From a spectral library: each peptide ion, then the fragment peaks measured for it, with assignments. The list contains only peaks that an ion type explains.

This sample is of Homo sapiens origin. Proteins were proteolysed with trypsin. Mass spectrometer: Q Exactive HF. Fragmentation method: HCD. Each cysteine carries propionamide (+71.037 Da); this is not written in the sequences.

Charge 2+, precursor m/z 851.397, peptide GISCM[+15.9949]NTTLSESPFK
120.081 <20> immonium F
129.103 <76> y1-H2O
130.086 <20> y1-NH3
143.118 <64> a2
147.113 <64> y1
171.113 <23> b2
391.232 <100> y3
478.265 <64> y4
607.300 <24> y5
694.337 <100> y6
908.465 <29> y8
1009.526 <36> y9
1123.567 <66> y10
1270.580 <40> y11
Conf.: very strong

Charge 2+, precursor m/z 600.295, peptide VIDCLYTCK
84.081 <22> immonium K-NH3
86.096 <100> immonium L/I
88.039 <5> immonium D
129.102 <19> y1-H2O
130.086 <9> y1-NH3
136.075 <18> immonium Y
147.112 <18> y1
185.164 <78> a2
201.122 <6> int ID-CO
213.159 <19> b2
229.117 <5> int ID
262.083 <7> int DC-CO
276.099 <5> int TC
290.079 <9> int DC
321.157 <24> y2
328.185 <5> b3
403.162 <10> int IDC
422.204 <23> y3
585.266 <19> y4
698.351 <10> y5
872.394 <14> y6
969.407 <2> y7-H2O
970.400 <2> y7-NH3
987.419 <34> y7
1100.495 <5> y8
Conf.: very strong

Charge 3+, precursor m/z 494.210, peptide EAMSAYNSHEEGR
102.055 <16> a1
104.053 <100> immonium M
110.072 <14> immonium H
131.081 <20> int SA-CO
136.076 <95> immonium Y
159.076 <15> int SA
173.092 <47> a2
175.119 <15> y1
183.076 <26> b2-H2O
191.084 <19> int MS-CO
201.069 <15> int MS-H2O
201.087 <28> b2
219.079 <11> int MS
225.097 <5> int SH
232.140 <33> y2
278.113 <13> int YN
314.115 <23> b3-H2O
314.146 <16> y5++
357.662 <14> y6++
361.182 <17> y3
401.147 <7> b4-H2O
405.678 <5> y7-H2O++
406.172 <9> y7-NH3++
414.683 <30> y7++
472.215 <5> y4-H2O
487.208 <7> y8-H2O++
487.701 <16> y8-NH3++
490.225 <30> y4
496.215 <50> y8++
523.222 <10> y9-NH3++
531.733 <33> y9++
566.238 <6> y10-H2O++
566.739 <17> y10-NH3++
575.248 <65> y10++
627.283 <40> y5
640.768 <8> y11++
714.315 <47> y6
811.331 <8> y7-NH3
828.357 <47> y7
991.421 <20> y8
Conf.: very strong

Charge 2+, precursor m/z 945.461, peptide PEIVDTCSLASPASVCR
199.108 <12> a2
227.102 <100> b2
340.185 <59> b3
349.164 <8> y2
411.260 <8> a4
439.254 <8> b4
554.286 <12> b5
703.355 <53> y6
790.385 <36> y7
861.416 <50> y8
974.507 <26> y9
1061.539 <33> y10
1235.580 <47> y11
1336.647 <38> y12
1451.652 <45> y13
1550.738 <27> y14
1663.794 <9> y15
Conf.: very strong